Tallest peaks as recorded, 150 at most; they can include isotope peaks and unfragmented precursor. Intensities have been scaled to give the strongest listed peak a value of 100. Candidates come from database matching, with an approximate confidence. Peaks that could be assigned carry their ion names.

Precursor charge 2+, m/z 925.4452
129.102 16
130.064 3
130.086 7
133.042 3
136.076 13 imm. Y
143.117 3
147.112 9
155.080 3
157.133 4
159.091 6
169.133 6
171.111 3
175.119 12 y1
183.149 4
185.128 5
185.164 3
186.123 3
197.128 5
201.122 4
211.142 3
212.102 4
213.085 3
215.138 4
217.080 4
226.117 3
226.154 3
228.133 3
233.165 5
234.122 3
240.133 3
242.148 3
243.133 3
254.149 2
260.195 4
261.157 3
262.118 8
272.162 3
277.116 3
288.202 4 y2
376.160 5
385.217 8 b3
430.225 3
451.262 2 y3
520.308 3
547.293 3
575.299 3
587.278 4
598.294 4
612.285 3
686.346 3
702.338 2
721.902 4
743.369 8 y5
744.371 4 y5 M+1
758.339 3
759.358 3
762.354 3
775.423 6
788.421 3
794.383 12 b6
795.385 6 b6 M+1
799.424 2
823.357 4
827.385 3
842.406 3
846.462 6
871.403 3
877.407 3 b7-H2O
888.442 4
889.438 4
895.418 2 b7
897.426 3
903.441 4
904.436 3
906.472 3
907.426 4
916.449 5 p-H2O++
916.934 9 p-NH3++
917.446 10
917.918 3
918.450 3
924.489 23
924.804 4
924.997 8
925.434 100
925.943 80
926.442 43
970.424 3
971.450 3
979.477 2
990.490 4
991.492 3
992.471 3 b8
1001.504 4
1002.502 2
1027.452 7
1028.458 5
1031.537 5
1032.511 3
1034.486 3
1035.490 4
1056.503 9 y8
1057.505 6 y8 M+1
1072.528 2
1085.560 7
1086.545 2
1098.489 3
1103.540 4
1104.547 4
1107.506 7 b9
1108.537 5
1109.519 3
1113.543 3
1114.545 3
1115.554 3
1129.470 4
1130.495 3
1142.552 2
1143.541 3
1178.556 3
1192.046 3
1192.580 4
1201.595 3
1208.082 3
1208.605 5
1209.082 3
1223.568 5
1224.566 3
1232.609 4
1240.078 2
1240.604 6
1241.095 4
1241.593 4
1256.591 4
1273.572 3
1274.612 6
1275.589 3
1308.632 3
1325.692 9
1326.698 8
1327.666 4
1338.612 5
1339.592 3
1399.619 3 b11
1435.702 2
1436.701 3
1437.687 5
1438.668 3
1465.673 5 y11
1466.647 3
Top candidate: RLDFFDTPDYEYLR 90%
Modified residues: none | Formula: C86H120N20O26 | Monoisotopic mass: 1848.8683 Da | Precursor mass error: +4.1 ppm | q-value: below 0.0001 | Neutral mass: 1848.876 Da | Residues whose order the peaks leave open: R1-D3, F4-D6, Y10-E11

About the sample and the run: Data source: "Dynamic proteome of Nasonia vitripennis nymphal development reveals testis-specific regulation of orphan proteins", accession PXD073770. The sample derives from Nasonia vitripennis. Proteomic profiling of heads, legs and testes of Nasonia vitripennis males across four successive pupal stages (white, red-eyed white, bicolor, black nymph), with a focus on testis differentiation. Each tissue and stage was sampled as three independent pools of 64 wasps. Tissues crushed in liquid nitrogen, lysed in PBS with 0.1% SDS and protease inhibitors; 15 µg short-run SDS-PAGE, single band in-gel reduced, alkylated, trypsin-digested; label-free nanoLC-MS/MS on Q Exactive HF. Cleavage enzyme: trypsin. Instrument used: Q Exactive HF.